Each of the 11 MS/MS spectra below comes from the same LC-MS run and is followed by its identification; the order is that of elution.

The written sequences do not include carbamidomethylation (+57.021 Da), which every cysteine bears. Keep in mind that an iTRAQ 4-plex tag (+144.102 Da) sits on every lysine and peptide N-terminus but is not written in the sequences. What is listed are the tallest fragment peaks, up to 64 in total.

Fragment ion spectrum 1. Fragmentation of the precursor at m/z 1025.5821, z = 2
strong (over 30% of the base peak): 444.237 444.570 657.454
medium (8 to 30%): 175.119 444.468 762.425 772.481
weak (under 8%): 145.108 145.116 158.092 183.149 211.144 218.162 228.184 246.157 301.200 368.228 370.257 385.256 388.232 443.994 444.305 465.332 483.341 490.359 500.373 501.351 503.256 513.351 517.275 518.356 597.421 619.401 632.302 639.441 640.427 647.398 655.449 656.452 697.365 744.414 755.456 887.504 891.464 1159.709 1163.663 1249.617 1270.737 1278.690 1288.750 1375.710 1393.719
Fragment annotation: y1 +R = 175.119 | y3 +PI = 385.256 | y4 +K = 657.454 | y5 +D = 772.481 | y6 +D = 887.504 | y7 +K = 1159.709 | y8 +E = 1288.750 | b1 +T = 246.157 | b2 +K = 518.356 | b3 +E = 647.398 | b4 +D = 762.425 | b5 +E = 891.464 | b6 +K = 1163.663 | b7 +D = 1278.690 | b8 +D = 1393.719 | b8 2+ = 697.365 | y1-NH3 = 158.092 | y3-NH3 = 368.228 | y4-H2O = 639.441 | y4-NH3 = 640.427 | y5-NH3 = 755.456 | y8-H2O = 1270.737 | b4-H2O = 744.414 | b8-H2O = 1375.710 | a1 = 218.162 | a2 = 490.359 | a3 = 619.401 | internal KPI = 483.341 | internal KDD = 503.256 | internal KED = 517.275 | internal DEKD = 632.302 | cleaved tag = 145.108
Likeliest peptide: TKEDEKDDKPIR
Reliability: confident, 99%
Close rivals: none in contention
Elemental formula: C77[13C]12H152N22[15N]4O28

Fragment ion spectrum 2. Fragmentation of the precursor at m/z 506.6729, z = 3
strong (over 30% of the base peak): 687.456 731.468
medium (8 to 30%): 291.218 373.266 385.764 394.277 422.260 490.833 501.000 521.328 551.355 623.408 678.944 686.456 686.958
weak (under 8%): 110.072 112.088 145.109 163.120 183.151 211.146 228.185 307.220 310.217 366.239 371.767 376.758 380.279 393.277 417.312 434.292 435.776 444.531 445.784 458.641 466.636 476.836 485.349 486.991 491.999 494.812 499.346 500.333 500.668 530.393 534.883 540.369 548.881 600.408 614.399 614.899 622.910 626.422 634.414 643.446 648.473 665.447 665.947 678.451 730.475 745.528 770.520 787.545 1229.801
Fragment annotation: y1 +K = 291.218 | y2 +M = 422.260 | y3 +V = 521.328 | y4 +L = 634.414 | y5 +P = 731.468 | y5 2+ = 366.239 | y7 2+ +TR = 494.812 | y8 2+ +L = 551.355 | b1 +K = 417.312 | b2 +L = 530.393 | b4 +TR = 787.545 | b4 2+ = 394.277 | b6 2+ +PL = 499.346 | b7 2+ +V = 548.881 | b8 2+ +M = 614.399 | y6-NH3 2+ = 435.776 | b3-H2O 2+ = 307.220 | b4-NH3 = 770.520 | b4-NH3 2+ = 385.764 | b5-NH3 2+ = 434.292 | b6-NH3 2+ = 490.833 | b7-NH3 2+ = 540.369 | precursor-H2O 3+ = 500.668 | precursor-NH3 3+ = 501.000 | internal PL-CO = 183.151 | internal PL = 211.146 | internal PLV = 310.217 | Imm-R-NH3 = 112.088 | b8 2+ isotope = 614.899
Likeliest peptide: KLTRPLVMK
Reliability: probable, 90%
Close rivals: none in contention
Elemental formula: C61[13C]9H128N17[15N]3O14S

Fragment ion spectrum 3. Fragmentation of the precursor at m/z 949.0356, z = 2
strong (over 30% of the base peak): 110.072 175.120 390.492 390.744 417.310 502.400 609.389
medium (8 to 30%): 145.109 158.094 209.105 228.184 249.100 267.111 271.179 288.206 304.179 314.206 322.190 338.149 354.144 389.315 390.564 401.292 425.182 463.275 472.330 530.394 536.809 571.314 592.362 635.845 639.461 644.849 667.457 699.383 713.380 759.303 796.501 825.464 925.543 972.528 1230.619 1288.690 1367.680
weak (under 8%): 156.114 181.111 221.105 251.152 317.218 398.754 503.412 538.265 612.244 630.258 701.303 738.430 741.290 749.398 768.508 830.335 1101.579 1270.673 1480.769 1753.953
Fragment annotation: y1 +R = 175.120 | y2 +L = 288.206 | y3 +L = 401.292 | y4 +A = 472.330 | y5 +H = 609.389 | y6 +E = 738.430 | y7 +S = 825.464 | y8 +F = 972.528 | y9 +E = 1101.579 | y10 +E = 1230.619 | y11 +H = 1367.680 | y12 +I = 1480.769 | b1 +K = 417.310 | b2 +I = 530.394 | b3 +H = 667.457 | b4 +E = 796.501 | b5 +E = 925.543 | b6 2+ +F = 536.809 | b8 +SE = 1288.690 | b8 2+ = 644.849 | b9 2+ +H = 713.380 | y1-NH3 = 158.094 | y2-NH3 = 271.179 | y5-NH3 = 592.362 | b8-H2O = 1270.673 | b8-H2O 2+ = 635.845 | a1 = 389.315 | a2 = 502.400 | a3 = 639.461 | a4 = 768.508 | internal HA-CO = 181.111 | internal HA = 209.105 | internal HE-H2O = 249.100 | internal IH = 251.152 | internal HE = 267.111 | internal HAL = 322.190 | internal EHA = 338.149 | internal SEH = 354.144 | internal SEHA = 425.182 | Imm-H = 110.072 | cleaved tag = 145.109
Likeliest peptide: KIHEEFSEHALLR
Reliability: probable, 90%
Close rivals: none in contention
Elemental formula: C80[13C]6H137N23[15N]2O23

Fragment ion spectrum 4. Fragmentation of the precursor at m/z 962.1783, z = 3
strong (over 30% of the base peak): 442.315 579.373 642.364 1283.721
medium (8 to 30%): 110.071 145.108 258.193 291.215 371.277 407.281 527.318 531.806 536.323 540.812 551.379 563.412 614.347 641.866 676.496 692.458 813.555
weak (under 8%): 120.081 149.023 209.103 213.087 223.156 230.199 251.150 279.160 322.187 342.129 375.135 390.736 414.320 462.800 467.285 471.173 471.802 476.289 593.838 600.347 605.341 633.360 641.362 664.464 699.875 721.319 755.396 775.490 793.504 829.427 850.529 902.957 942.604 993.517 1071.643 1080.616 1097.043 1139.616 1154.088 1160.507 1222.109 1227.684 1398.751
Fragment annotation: y1 +K = 291.215 | y2 +K = 563.412 | y3 +L = 676.496 | y4 +H = 813.555 | y4 2+ = 407.281 | y5 +E = 942.604 | y5 2+ = 471.802 | y6 +E = 1071.643 | y6 2+ = 536.323 | y7 2+ +D = 593.838 | y8 +P = 1283.721 | y8 2+ = 642.364 | y9 +D = 1398.751 | y9 2+ = 699.875 | y11 2+ +MQ = 829.427 | y12 2+ +F = 902.957 | y16 2+ = 1097.043 | y18 2+ +HL = 1222.109 | b1 +I = 258.193 | b2 +L = 371.277 | b3 +A = 442.315 | b4 +H = 579.373 | b5 +L = 692.458 | b6 +T = 793.504 | b7 +G = 850.529 | b8 2+ +T = 476.289 | b9 +E = 1080.616 | b9 2+ = 540.812 | b10 +F = 1227.684 | b10 2+ = 614.347 | y5-H2O 2+ = 462.800 | y6-H2O 2+ = 527.318 | y8-H2O 2+ = 633.360 | y10-NH3 2+ = 755.396 | b6-H2O = 775.490 | b8-H2O 2+ = 467.285 | b9-H2O 2+ = 531.806 | b10-H2O 2+ = 605.341 | a1 = 230.199 | a3 = 414.320 | a4 = 551.379 | a5 = 664.464 | internal AH = 209.103 | internal DP = 213.087 | internal HL-CO = 223.156 | internal HL = 251.150 | internal LAH = 322.187 | internal PDE = 342.129 | internal MQD = 375.135 | internal PDEE = 471.173 | internal PDEEHL = 721.319 | Imm-H = 110.071 | Imm-F = 120.081 | cleaved tag = 145.108
Likeliest peptide: ILAHLTGTEFMQDPDEEHLKK
Reliability: confident, 99%
Close rivals: none in contention
Elemental formula: C120[13C]9H206N31[15N]3O38S

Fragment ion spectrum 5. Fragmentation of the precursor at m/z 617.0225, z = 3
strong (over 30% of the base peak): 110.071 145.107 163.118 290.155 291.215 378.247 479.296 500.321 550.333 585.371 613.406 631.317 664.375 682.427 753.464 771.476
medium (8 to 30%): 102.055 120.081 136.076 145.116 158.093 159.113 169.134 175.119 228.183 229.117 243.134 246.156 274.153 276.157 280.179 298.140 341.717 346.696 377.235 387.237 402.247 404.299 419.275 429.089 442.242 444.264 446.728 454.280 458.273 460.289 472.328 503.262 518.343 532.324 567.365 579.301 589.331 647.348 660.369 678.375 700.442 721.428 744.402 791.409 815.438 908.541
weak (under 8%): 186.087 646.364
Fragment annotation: y1 +K = 291.215 | y2 +S = 378.247 | y3 +T = 479.296 | y4 +A = 550.333 | y5 +N = 664.375 | b1 +E = 274.153 | b2 +L = 387.237 | b3 +L = 500.321 | b4 +L = 613.406 | b5 +S = 700.442 | b6 +A = 771.476 | y4-H2O = 532.324 | y5-H2O = 646.364 | y5-NH3 = 647.348 | b5-H2O = 682.427 | b6-H2O = 753.464 | a1 = 246.156 | a3 = 472.328 | internal NA-CO = 158.093 | internal NA = 186.087 | internal ID = 229.117 | Imm-E = 102.055
Likeliest peptide: ELLLSAIDSVNATSK
Reliability: confident, 99%
Close rivals: none in contention
Elemental formula: C75[13C]6H141N19[15N]2O27

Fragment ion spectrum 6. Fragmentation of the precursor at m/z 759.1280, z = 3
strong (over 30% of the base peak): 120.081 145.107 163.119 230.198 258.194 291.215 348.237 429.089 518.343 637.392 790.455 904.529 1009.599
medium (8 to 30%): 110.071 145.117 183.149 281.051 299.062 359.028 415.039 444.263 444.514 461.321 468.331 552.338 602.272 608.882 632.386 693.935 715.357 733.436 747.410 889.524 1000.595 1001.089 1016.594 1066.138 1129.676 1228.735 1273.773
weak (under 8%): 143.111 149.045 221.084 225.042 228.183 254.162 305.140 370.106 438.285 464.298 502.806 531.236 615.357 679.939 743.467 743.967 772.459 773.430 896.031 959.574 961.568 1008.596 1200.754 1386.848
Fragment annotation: y1 +K = 291.215 | y2 +G = 348.237 | y3 +I = 461.321 | y4 +G = 518.343 | y5 +N = 632.386 | y6 +T = 733.436 | y7 +G = 790.455 | y8 +V = 889.524 | y17 2+ = 904.529 | y19 2+ +PI = 1009.599 | b1 +L = 258.194 | b3 +PI = 468.331 | b7 2+ = 438.285 | b8 2+ +E = 502.806 | b9 2+ +V = 552.338 | b10 2+ +L = 608.882 | b11 +G = 1273.773 | b11 2+ = 637.392 | b12 2+ +L = 693.935 | b13 2+ +V = 743.467 | y5-NH3 = 615.357 | y7-NH3 = 773.430 | y19-H2O 2+ = 1000.595 | y19-NH3 2+ = 1001.089 | a1 = 230.198 | internal PR = 254.162 | internal PIPR = 464.298 | b13 2+ isotope = 743.967
Likeliest peptide: LPIPRPGEVLGLVGTNGIGK
Reliability: confident, 99%
Close rivals: none in contention
Elemental formula: C98[13C]6H179N27[15N]2O27

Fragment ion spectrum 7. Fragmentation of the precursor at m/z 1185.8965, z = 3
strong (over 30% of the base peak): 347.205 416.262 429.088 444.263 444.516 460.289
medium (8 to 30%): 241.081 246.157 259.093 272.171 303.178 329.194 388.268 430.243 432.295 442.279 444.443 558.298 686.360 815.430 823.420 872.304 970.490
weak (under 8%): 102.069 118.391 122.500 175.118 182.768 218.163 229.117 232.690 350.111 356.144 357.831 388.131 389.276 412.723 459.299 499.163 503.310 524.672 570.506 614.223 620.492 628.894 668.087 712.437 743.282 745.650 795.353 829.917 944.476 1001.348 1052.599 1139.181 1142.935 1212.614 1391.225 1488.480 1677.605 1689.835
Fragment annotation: y1 +R = 175.118 | y2 +P = 272.171 | y4 +GT = 430.243 | y5 +Q = 558.298 | y6 +Q = 686.360 | y7 +H = 823.420 | y8 +F = 970.490 | y10 +EL = 1212.614 | b1 +T = 246.157 | b2 +T = 347.205 | b3 +I = 460.289 | b6 +PEE = 815.430 | b7 +E = 944.476 | b2-H2O = 329.194 | b3-H2O = 442.279 | a1 = 218.163 | a3 = 432.295 | internal VE = 229.117 | internal EE-H2O = 241.081 | internal EE = 259.093 | internal PEE = 356.144
Likeliest peptide: TTIPEEEEEEEEAAGVVVEEELFHQQGTPR
Reliability: probable, 90%
Close rivals: none in contention
Elemental formula: C149[13C]3H235N38[15N]O59

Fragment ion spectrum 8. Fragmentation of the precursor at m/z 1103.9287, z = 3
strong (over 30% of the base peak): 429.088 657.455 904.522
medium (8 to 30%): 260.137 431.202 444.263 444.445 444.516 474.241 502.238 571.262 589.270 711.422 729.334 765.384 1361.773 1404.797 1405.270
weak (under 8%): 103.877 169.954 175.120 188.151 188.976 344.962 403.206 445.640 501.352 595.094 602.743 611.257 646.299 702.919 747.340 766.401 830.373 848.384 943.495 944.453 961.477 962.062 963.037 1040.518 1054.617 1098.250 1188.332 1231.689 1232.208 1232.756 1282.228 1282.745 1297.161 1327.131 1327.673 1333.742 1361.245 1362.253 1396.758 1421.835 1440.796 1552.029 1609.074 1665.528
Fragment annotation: y1 +R = 175.120 | y4 +KPL = 657.455 | y11 = 1421.835 | y11 2+ = 711.422 | y14 2+ +CIL = 904.522 | y20 2+ = 1231.689 | y21 2+ +T = 1282.228 | b1 +D = 260.137 | b3 +GN = 431.202 | b4 +A = 502.238 | b5 +S = 589.270 | b6 +G = 646.299 | b7 +T = 747.340 | b8 +T = 848.384 | b9 +L = 961.477 | b5-H2O = 571.262 | b7-H2O = 729.334 | b8-H2O = 830.373 | b9-NH3 = 944.453 | a3 = 403.206 | a4 = 474.241 | precursor-NH3 3+ = 1098.250
Likeliest peptide: DGNASGTTLLEALDCILPPTRPTDKPLR
Reliability: probable, 90%
Close rivals: none in contention
Elemental formula: C137[13C]6H241N39[15N]2O46S

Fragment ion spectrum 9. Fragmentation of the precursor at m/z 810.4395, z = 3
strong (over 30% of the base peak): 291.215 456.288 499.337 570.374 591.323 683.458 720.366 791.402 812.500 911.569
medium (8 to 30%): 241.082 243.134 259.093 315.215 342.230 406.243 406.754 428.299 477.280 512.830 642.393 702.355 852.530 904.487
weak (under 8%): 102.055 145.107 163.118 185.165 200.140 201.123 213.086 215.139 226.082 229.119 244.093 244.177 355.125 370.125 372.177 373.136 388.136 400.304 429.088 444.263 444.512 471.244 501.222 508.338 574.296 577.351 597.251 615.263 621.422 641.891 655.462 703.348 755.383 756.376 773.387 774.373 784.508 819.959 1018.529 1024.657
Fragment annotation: y1 +K = 291.215 | y2 +D = 406.243 | y3 +A = 477.280 | y4 +N = 591.323 | y5 +E = 720.366 | y6 +A = 791.402 | y7 +L = 904.487 | y8 +N = 1018.529 | b1 +V = 244.177 | b2 +A = 315.215 | b3 +I = 428.299 | b4 +A = 499.337 | b5 +A = 570.374 | b6 +L = 683.458 | b7 +E = 812.500 | b8 +V = 911.569 | b9 +L = 1024.657 | y5-H2O = 702.355 | y6-H2O = 773.387 | y6-NH3 = 774.373 | a3 = 400.304 | a6 = 655.462 | a7 = 784.508 | internal EV-CO = 201.123 | internal LE-CO = 215.139 | internal EN-H2O = 226.082 | internal EV = 229.119 | internal EE-H2O = 241.082 | internal LE = 243.134 | internal EN = 244.093 | internal EE = 259.093 | internal EEN-H2O = 355.125 | internal EEE-H2O = 370.125 | internal LEE = 372.177 | internal EEN = 373.136 | internal EEE = 388.136 | internal EVLE = 471.244 | internal LEEE = 501.222 | Imm-E = 102.055
Likeliest peptide: VAIAALEVLEEENLAENADK
Reliability: confident, 99%
Close rivals: none in contention
Elemental formula: C100[13C]6H177N25[15N]2O37

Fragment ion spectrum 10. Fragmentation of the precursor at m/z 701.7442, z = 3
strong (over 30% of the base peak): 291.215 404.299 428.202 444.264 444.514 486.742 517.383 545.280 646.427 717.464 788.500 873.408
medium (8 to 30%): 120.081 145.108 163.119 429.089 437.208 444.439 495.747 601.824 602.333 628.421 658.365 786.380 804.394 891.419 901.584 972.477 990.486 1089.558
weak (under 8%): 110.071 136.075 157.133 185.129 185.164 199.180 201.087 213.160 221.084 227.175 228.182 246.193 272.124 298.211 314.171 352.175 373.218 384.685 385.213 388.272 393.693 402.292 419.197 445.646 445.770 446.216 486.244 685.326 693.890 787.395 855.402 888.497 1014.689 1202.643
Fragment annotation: y1 +K = 291.215 | y2 +L = 404.299 | y3 +L = 517.383 | y4 +E = 646.427 | y5 +A = 717.464 | y6 +A = 788.500 | y7 +I = 901.584 | b2 +EV = 373.218 | b7 = 804.394 | b8 +S = 891.419 | b9 +V = 990.486 | b10 +V = 1089.558 | b11 +I = 1202.643 | y4-H2O = 628.421 | b6-H2O = 685.326 | b7-H2O = 786.380 | b8-H2O = 873.408 | b9-H2O = 972.477 | internal IA-CO = 157.133 | internal IA = 185.129 | internal VI-CO = 185.164 | internal II-CO = 199.180 | internal AE = 201.087 | internal VI = 213.160 | internal II = 227.175 | internal VGD = 272.124 | internal IIA = 298.211 | internal AEL = 314.171 | cleaved tag = 145.108
Likeliest peptide: EVGDGTTSVVIIAAELLK
Reliability: confident, 99%
Close rivals: none in contention
Elemental formula: C88[13C]6H163N21[15N]2O30

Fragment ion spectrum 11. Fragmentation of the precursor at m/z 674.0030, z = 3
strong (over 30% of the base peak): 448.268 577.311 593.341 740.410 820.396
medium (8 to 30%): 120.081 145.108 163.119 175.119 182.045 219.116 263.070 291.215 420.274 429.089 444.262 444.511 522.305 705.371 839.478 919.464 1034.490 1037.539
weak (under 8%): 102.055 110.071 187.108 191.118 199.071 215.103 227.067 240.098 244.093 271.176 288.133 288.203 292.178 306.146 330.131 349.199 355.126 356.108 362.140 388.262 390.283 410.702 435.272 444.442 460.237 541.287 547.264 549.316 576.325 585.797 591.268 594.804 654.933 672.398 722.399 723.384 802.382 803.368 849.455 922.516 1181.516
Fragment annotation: y1 +R = 175.119 | y2 +I = 288.203 | y3 +F = 435.272 | y4 +S = 522.305 | y5 +A = 593.341 | y6 +F = 740.410 | y7 +V = 839.478 | b1 +F = 292.178 | b2 +G = 349.199 | b3 +V = 448.268 | b4 +E = 577.311 | b5 +Q = 705.371 | b6 +D = 820.396 | b7 +V = 919.464 | b8 +D = 1034.490 | y2-NH3 = 271.176 | y6-H2O = 722.399 | y6-NH3 = 723.384 | y8-CH4SO = 922.516 | y9-CH4SO = 1037.539 | b6-H2O = 802.382 | b6-NH3 = 803.368 | a3 = 420.274 | a4 = 549.316 | internal DV-CO = 187.108 | internal DV = 215.103 | internal QD = 244.093 | internal DM[+15.9949] = 263.070 | internal FAS-H2O = 288.133 | internal FAS = 306.146 | internal DVD = 330.131 | internal VDM[+15.9949] = 362.140 | Imm-E = 102.055 | Imm-F = 120.081 | cleaved tag = 145.108
Likeliest peptide: FGVEQDVDM[+15.9949]VFASFIR
Reliability: confident, 99%
Close rivals: none in contention
Elemental formula: C89[13C]3H138N21[15N]O27S

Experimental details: The sample originates from Homo sapiens. Conditions of this sample: strain: HCT116; material: cells; health: colorectal cancer; itraq mix: metastatic clone (116, 117) vs non-metastatic parent clone (114, 115). Proteins were digested with trypsin. Instrument for these spectra: LTQ Orbitrap Velos.